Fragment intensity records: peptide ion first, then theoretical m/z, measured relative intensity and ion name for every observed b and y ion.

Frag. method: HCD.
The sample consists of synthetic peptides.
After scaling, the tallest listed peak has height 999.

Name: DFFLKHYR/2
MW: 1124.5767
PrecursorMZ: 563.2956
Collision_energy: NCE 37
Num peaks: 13
175.119 353 y1
263.103 766 b2
302.172 84 y4(2+)
338.182 278 y2
358.714 140 y5(2+)
410.171 171 b3
432.248 204 y6(2+)
475.241 852 y3
476.240 157 b7(2+)
505.782 70 y7(2+)
603.336 999 y4
716.420 834 y5
863.489 576 y6

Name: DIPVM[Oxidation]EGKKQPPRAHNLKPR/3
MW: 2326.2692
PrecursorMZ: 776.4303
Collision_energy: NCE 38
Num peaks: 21
175.119 185 y1
229.118 126 b2
272.172 190 y2
326.171 115 b3
400.267 53 y3
496.299 33 y8(2+)
513.351 49 y4
544.825 66 y9(2+)
593.352 896 y10(2+)
627.394 52 y5
657.381 394 y11(2+)
721.429 621 y12(2+)
764.453 56 y6
785.476 244 y13(2+)
813.987 999 y14(2+)
835.490 129 y7
878.508 810 y15(2+)
952.026 183 y16(2+)
1001.560 64 y17(2+)
1050.086 81 y18(2+)
1185.696 38 y10

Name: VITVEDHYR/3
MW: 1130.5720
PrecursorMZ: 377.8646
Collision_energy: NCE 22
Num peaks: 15
175.119 17 y1
213.160 107 b2
238.124 17 y3(2+)
295.638 13 y4(2+)
314.207 7 b3
338.182 32 y2
360.159 71 y5(2+)
409.693 125 y6(2+)
460.217 999 y7(2+)
475.241 66 y3
516.759 203 y8(2+)
590.268 69 y4
719.311 363 y5
818.379 51 y6
919.427 19 y7